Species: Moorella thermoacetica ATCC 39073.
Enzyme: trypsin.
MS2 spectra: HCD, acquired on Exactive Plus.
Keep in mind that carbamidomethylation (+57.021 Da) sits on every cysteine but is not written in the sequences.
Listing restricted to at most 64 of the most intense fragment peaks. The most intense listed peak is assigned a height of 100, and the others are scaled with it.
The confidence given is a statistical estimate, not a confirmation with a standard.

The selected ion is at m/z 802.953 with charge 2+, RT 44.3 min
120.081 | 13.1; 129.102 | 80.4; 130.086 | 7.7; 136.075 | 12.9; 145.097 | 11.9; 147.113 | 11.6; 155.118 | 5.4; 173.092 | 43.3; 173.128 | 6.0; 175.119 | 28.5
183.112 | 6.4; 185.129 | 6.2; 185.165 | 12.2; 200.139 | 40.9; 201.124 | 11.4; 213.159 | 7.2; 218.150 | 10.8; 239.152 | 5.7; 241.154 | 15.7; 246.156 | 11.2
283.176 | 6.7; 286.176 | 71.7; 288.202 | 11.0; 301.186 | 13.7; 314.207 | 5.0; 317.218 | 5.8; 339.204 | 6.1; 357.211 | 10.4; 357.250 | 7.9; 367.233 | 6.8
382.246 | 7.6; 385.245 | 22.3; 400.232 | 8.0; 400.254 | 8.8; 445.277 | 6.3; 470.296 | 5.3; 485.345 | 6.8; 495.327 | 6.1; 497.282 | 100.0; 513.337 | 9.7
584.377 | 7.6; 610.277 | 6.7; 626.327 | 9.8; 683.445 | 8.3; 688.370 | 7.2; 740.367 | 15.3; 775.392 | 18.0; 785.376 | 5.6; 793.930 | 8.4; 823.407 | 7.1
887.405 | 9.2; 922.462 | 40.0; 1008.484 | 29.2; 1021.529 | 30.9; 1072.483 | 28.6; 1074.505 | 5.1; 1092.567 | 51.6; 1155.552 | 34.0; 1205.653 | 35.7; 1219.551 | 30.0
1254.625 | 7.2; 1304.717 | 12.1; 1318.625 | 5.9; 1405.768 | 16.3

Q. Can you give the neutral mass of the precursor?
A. The neutral mass is 1603.891 Da, from (m/z − 1.00728) × 2.

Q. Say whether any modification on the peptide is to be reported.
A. No modification to report.

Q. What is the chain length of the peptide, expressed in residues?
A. A total of 15 residues.

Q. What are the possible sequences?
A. AKTVIAVFSNEQVAK (confidence 99%)

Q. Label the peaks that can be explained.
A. y1-18 (129.10), y10 (1092.57), b2 (200.14), y8 (922.46), y11 (1205.65), y9 (1021.53), TVIA internal (385.25), y7 (775.39), y13 (1405.77), b3 (301.19), imm(F) (120.08), y12 (1304.72), y1 (147.11), y2-17 (201.12), y2 (218.15), b5 (513.34), b4 (400.25), b7 (683.45), y1-17 (130.09), b4-18 (382.25), b6 (584.38), a5 (485.35), b3-18 (283.18), b2-17 (183.11), y4 (445.28), b5-18 (495.33), y3 (317.22), TVI internal (314.21)

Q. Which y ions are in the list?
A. y1, y2, y3, y4, y7, y8, y9, y10, y11, y12 and y13.